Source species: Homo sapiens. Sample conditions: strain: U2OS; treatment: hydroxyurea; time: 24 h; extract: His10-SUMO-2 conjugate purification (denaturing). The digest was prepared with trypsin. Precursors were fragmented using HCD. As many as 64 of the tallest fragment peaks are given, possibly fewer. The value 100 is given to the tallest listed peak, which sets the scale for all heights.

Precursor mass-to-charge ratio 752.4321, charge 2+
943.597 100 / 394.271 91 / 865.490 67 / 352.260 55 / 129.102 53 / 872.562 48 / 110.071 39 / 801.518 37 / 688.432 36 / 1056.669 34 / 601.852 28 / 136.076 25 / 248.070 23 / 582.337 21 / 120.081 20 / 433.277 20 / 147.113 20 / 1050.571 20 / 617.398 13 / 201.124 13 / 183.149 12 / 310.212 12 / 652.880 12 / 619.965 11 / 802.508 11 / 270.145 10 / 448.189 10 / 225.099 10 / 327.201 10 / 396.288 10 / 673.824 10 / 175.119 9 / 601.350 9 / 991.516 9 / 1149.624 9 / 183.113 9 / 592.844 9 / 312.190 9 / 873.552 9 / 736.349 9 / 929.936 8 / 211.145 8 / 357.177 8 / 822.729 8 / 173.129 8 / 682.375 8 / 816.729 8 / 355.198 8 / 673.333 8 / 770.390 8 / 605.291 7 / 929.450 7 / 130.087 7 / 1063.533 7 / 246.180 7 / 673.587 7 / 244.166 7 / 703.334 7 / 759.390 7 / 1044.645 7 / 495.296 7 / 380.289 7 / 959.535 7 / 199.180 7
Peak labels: 147.113 y1 +K, 433.277 y4 +SAK, 617.398 y6 +AL, 688.432 y7 +A, 801.518 y8 +I, 872.562 y9 +A, 943.597 y10 +A, 1056.669 y11 +I, 201.124 b2 +LS, 448.189 b4 +SC(cam), 703.334 b7 +IAA, 129.102 y1-H2O, 130.087 y1-NH3, 183.113 b2-H2O, 270.145 b3-H2O, 173.129 a2, 327.201 int(AAIA)
Peptide: LSSC(cam)IAAIAALSAKK (99%)
Mods: carbamidomethylation on C4 | Elemental formula: C65H118N18O20S | Monoisotopic mass: 1502.8490 Da | Precursor mass error: +0.4 ppm | Explained intensity: 38% | Bonds covered: 9 of 14 | Protein's organism: Homo sapiens